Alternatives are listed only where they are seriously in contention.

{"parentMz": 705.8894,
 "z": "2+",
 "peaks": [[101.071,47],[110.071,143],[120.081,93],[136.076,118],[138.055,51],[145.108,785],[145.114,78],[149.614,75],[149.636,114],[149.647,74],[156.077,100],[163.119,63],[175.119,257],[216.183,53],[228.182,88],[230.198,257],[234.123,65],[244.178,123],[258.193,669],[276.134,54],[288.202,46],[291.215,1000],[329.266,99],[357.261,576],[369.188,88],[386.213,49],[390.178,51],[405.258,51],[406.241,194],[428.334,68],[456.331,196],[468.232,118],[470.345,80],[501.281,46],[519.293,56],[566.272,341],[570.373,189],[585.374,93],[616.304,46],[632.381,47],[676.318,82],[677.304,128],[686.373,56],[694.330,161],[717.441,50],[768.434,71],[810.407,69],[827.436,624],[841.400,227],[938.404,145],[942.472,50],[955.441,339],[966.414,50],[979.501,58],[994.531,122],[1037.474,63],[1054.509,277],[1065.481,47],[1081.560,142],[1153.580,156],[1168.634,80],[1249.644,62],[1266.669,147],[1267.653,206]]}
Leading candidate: (itraq4)-LVVNFQC(cam)DK(itraq4) (confidence 0.99)
Elemental formula: C57[13C]6H103N15[15N]2O17S | Matched intensity: 60% | Observed mass: 1409.764 Da | Order not shown by the fragments: none
Peak labels:
101.071	immonium Q
120.081	immonium F
145.108	tag ion
230.198	a1
258.193	b1
276.134	int. FQ
291.215	y1
329.266	a2
357.261	b2
390.178	int. NFQ
406.241	y2
428.334	a3
456.331	b3
566.272	y3
570.373	b4
676.318	y4-H2O
677.304	y4-NH3
694.330	y4
717.441	b5
841.400	y5
955.441	y6
1037.474	y7-NH3
1054.509	y7
1153.580	y8

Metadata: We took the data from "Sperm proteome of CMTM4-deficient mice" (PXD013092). Sample species: Mus musculus. Conditions of this sample: material: sperm; itraq mix: Cmtm4 knockout and wild type. The digestion used trypsin. Data were collected on Q Exactive.